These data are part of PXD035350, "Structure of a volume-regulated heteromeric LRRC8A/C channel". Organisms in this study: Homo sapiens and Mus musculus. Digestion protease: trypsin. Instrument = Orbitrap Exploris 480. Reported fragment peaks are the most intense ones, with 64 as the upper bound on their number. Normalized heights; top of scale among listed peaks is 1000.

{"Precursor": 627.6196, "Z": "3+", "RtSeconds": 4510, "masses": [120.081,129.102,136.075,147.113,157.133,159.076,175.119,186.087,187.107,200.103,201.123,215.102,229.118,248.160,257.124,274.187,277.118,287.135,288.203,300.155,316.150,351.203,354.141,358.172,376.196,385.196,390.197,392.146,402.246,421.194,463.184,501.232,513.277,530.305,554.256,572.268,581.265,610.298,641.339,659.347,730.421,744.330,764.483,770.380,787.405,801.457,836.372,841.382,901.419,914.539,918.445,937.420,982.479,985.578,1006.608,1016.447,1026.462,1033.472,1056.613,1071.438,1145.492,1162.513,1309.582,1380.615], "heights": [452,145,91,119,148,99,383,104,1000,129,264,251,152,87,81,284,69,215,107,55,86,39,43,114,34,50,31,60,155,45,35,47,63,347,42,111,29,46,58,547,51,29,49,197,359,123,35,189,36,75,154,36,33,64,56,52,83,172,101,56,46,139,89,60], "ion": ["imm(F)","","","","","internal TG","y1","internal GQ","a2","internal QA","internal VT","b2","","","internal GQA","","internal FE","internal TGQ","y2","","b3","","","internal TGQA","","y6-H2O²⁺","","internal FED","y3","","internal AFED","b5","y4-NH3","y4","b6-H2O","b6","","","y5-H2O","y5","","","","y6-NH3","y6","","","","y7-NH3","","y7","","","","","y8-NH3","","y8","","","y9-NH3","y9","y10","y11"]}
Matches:
#1 DVTGQAFEDMQEQNIR (confident)
Elemental formula: C77H121N23O30S; Calculated monoisotopic mass: 1879.8370 Da; Bond coverage: 13 of 15; Observed mass: 1879.837 Da